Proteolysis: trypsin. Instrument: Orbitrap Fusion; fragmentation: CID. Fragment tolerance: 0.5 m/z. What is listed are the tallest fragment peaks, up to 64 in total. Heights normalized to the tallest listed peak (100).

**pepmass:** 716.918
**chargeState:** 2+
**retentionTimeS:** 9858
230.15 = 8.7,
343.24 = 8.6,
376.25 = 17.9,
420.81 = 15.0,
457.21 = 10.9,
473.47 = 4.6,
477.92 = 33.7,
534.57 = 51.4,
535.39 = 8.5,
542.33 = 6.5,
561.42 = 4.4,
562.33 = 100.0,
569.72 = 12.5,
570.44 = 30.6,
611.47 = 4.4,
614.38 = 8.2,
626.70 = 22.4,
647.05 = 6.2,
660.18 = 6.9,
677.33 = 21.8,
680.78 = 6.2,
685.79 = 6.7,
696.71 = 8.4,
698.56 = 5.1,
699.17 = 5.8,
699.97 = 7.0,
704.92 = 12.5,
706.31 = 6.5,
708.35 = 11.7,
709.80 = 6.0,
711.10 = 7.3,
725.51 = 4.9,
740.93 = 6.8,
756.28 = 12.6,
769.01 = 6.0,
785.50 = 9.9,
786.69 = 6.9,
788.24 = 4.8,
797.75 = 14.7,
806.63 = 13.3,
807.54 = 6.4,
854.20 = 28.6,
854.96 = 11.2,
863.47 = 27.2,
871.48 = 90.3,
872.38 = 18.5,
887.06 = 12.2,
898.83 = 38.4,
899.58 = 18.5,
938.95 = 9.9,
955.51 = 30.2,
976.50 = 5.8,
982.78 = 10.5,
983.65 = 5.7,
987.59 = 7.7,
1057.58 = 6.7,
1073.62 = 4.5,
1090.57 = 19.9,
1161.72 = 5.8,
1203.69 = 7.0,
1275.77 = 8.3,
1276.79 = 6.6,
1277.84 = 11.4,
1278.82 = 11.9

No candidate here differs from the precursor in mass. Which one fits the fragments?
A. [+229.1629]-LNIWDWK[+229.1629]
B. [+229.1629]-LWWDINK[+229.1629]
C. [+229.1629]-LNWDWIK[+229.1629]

A, [+229.1629]-LNIWDWK[+229.1629]. Matching b and y ions: 12 for A, 4 for B and 6 for C.

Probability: 99%
Identified fragments: 562.33 is y2 | 871.48 is b5 | 570.44 is b3 | 863.47 is y4 | 677.33 is y3 | 1090.57 is y6 | 872.38 is b5 M+1 | 376.25 is y1 | 457.21 is b2 | 343.24 is b1 | 1057.58 is b6 | 542.33 is a3 | 976.50 is y5 | 1073.62 is y6-NH3